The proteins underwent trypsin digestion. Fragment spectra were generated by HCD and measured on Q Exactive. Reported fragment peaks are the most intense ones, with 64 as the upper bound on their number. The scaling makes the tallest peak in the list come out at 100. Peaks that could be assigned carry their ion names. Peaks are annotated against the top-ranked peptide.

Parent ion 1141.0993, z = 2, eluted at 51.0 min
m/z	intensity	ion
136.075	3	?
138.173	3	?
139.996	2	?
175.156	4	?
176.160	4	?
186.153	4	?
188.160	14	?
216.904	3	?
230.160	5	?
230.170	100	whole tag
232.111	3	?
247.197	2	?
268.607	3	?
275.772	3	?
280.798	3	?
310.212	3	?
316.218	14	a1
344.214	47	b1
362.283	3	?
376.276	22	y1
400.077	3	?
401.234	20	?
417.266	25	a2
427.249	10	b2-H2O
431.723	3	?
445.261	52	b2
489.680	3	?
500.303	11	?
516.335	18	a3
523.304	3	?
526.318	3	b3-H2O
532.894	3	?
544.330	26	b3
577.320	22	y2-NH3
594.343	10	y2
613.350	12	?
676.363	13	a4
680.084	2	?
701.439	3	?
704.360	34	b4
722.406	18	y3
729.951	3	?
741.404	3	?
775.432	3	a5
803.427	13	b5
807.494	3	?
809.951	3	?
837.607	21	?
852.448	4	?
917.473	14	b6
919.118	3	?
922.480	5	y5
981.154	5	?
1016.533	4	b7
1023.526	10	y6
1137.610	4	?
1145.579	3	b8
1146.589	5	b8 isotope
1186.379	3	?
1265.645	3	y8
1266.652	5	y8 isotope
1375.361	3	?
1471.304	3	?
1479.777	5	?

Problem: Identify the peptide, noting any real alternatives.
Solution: (tmt)-NTVC(cam)VNVELTAEQW(diox)K(tmt)
Match probability: 0.90

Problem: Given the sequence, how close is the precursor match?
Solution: Error in ppm: +0.6 (calculated m/z 1141.0986).

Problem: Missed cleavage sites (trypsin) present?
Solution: There are none.